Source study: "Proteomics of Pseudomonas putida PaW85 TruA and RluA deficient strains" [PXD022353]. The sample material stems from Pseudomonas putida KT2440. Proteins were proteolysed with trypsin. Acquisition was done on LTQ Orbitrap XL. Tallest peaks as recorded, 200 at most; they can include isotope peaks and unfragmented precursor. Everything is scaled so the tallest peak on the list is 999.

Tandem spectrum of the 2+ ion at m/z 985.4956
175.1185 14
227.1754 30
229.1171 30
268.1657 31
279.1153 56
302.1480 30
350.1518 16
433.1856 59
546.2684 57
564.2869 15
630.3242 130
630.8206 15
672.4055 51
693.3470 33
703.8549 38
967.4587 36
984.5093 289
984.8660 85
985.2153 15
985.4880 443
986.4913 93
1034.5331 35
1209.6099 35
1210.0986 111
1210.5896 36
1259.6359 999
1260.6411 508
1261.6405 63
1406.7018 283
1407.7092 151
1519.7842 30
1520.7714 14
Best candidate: MFATLFPQC(cam)TTPTLVSR (99%)
Monoisotopic mass: 1968.9801 Da; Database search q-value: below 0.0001; From protein: Glutathione synthetase (gshB, Q88D35); Observed mass: 1968.977 Da; Residues whose order the peaks leave open: M1-F2, P7-Q8, C9-T11, P12-S16
Annotated peaks: y1 175.1185 | y6 672.4055 | y9 1034.5331 | y11 1259.6359 | y11 2+ 630.3242 | y12 1406.7018 | y12 2+ 703.8549 | y13 1519.7842 | b2 279.1153 | b3 350.1518 | b5 564.2869 | b4-H2O 433.1856 | b5-H2O 546.2684 | b6-H2O 693.3470 | parent 2+ 985.4880 | y11 2+ isotope 630.8206 | y11 isotope 1260.6411 | y11 2nd isotope 1261.6405 | y12 isotope 1407.7092